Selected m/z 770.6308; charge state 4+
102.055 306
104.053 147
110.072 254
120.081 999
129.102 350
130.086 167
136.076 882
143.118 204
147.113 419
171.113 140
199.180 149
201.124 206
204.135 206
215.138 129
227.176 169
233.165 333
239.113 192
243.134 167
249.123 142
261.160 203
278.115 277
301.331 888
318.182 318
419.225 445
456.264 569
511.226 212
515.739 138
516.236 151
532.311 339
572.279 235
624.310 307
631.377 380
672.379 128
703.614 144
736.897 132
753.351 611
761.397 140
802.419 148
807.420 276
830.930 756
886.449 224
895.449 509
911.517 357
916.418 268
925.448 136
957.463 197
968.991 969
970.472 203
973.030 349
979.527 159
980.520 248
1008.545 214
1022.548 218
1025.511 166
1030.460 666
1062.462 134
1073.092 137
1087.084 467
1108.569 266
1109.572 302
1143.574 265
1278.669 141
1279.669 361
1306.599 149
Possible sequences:
#1 THNSALEYNIFEGMECRGSPLVVISQGK (very high)
Modifications: none
Elemental formula: C133H211N37O43S2
Mass error: +1.2 ppm
Explained intensity: 60%
Observed mass: 3078.494 Da
Stretches of unproven order: T1-H2, N3-A5, C16-V22, S25-Q26
Ions assigned: y1 = 147.113, y2 = 204.135, y4 = 419.225, y5 = 532.311, y6 = 631.377, y13²⁺ = 672.379, y14²⁺ = 736.897, y15²⁺ = 802.419, y16²⁺ = 830.930, y17²⁺ = 895.449, y18²⁺ = 968.991, b2 = 239.113, b5 = 511.226, b6 = 624.310, b7 = 753.351, b8 = 916.418, b9 = 1030.460, b9²⁺ = 515.739, b10²⁺ = 572.279, y1-H2O = 129.102, y1-NH3 = 130.086, y17-H2O²⁺ = 886.449, int(IS) = 201.124, int(LE-CO) = 215.138, int(IF-CO) = 233.165, int(LE) = 243.134, int(IF) = 261.160, int(YN) = 278.115, imm E = 102.055, imm M = 104.053, imm H = 110.072, imm F = 120.081, imm Y = 136.076

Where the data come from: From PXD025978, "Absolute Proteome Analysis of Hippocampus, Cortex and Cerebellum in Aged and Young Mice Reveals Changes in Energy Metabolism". Sample species: Mus musculus. Sample conditions: strain: C57BL/10J; extract: SDS lysate, MED FASP LysC and trypsin digest. The protease here was trypsin. Note that the data were acquired on Q Exactive HF with HCD fragmentation.